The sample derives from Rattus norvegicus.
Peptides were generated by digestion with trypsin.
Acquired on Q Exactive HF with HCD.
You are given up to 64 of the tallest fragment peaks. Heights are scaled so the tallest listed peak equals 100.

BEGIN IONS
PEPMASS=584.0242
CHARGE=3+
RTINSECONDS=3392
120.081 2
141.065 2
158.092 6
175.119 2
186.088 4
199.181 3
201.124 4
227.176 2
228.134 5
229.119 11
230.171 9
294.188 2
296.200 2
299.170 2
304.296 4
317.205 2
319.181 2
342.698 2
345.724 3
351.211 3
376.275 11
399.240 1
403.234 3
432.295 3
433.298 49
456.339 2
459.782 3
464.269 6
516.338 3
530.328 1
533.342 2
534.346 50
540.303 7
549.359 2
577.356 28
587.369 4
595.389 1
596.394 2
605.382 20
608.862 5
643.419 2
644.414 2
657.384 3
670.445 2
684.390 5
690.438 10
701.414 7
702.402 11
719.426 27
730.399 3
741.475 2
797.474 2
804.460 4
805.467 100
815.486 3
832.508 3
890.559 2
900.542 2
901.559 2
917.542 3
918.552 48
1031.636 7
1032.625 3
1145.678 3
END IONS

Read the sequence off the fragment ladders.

The precursor ion (m/z 584.0242, charge 3+) has a neutral mass of 1749.051 Da.

In the y series, reading runs from the C-terminus and begins at water plus a proton (19.018):
y1 376.275: +357.257 = K(+229.16)
y2 433.298: +57.023 = G
y3 534.346: +101.048 = T
y4 605.382: +71.036 = A
y5 719.426: +114.044 = N
y6 832.508: +113.082 = L/I
Step from the final y ion to the whole peptide (MH+): 917.55 = residues not identified by this step

b ions read from the N-terminal end; the starting point is a proton (1.007):
b1 317.205: +316.198 = S with the terminal +229.16
b2 464.269: +147.064 = F
b3 577.356: +113.087 = L/I
b4 690.438: +113.082 = L/I
b5 805.467: +115.029 = D
b6 918.552: +113.085 = L/I
b7 1031.636: +113.084 = L/I
b8 1145.678: +114.042 = N

The spectrum is assigned to [TMT6plex]-SFLLDLLNATGK[TMT6plex], calculated mass 1749.044 Da. The ladders do not distinguish L from I.

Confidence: 0.99
What each peak is:
120.081	imm F
158.092	NA-CO internal
186.088	NA internal
199.181	LL-CO internal
201.124	LD-CO internal
227.176	LL internal
228.134	LN internal
229.119	LD internal
230.171	whole tag
294.188	y4-H2O++
299.170	LNA internal
317.205	b1
351.211	y5-H2O++
376.275	y1
433.298	y2
464.269	b2
516.338	y3-H2O
534.346	y3
549.359	a3
577.356	b3
587.369	y4-H2O
605.382	y4
690.438	b4
701.414	y5-H2O
702.402	y5-NH3
719.426	y5
805.467	b5
815.486	y6-NH3
832.508	y6
890.559	a6
900.542	b6-H2O
918.552	b6
1031.636	b7
1145.678	b8